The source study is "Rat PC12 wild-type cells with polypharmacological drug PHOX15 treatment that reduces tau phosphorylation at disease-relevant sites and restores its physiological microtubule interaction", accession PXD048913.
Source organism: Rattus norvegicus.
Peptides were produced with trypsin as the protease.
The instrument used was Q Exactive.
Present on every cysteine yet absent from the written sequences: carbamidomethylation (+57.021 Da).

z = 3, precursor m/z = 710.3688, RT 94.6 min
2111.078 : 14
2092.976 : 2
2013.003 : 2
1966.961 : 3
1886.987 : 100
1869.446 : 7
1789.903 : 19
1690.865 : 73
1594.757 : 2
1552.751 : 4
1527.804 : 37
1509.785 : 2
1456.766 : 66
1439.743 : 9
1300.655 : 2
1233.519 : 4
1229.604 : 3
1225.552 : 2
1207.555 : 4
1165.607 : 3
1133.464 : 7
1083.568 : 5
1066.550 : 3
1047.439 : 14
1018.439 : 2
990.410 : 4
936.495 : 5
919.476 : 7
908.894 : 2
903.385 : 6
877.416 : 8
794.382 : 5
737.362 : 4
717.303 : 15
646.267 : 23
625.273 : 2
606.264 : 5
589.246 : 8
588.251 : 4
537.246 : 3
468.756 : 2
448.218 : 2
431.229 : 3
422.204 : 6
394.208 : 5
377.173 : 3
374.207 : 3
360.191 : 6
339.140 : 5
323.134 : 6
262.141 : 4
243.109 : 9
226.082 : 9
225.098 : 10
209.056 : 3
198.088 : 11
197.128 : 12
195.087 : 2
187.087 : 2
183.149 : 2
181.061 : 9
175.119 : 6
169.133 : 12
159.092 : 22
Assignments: 169.133: PV-CO internal, 175.119: y1, 197.128: PV internal, 225.098: b2-H2O, 226.082: b2-NH3, 243.109: b2, 323.134: b3-NH3, 360.191: PVY internal, 374.207: PLY internal, 422.204: b4-NH3, 431.229: PVYA internal, 468.756: y7++, 919.476: y7-NH3, 936.495: y7, 1066.550: y8-NH3, 1083.568: y8, 1229.604: y9-NH3, 1439.743: y11-NH3, 1456.766: y11, 1509.785: y12-H2O, 1527.804: y12, 1690.865: y13, 1886.987: y15
Sequence: QNPVYAPLYFPEELHRR
How sure: firm
Not ruled out: none
Mods: none; Precursor error: -0.4 ppm; Bond coverage: 7 of 16; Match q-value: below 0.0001; Taxon: Rattus norvegicus; Stretches of unproven order: Q1-N2, P3-V4, P7-Y9, P11-R16